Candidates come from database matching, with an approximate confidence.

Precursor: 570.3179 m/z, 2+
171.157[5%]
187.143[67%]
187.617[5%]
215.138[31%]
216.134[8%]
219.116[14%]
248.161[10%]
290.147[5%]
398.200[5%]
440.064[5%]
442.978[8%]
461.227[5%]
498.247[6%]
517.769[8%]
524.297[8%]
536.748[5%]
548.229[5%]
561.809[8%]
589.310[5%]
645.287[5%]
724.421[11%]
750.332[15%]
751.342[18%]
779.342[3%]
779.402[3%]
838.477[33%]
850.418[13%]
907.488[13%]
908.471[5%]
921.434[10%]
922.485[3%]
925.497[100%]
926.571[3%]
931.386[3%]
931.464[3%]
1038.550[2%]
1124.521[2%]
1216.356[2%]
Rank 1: TLSNTVYITK (near certain)
Error: -1.9 ppm
Matched intensity: 64%
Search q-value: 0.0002
Measured neutral mass: 1138.621 Da
Fragment matches: 925.497 y8+, 187.143 a2+, 838.477 y7+, 215.138 b2+, 907.488 y8-H2O+, 724.421 y6+, 248.161 y2+, 524.297 y4+, 561.809 p-NH3++, 398.200 b4-H2O+, 908.471 y8-NH3+, 779.402 b7+

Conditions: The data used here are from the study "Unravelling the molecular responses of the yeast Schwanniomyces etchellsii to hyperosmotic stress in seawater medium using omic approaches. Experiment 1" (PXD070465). The sample: organism: Schwanniomyces etchellsii; strain: CECT 11406; material: yeast cells. Proteolysis was carried out with trypsin. Note that the instrument was TripleTOF 6600+.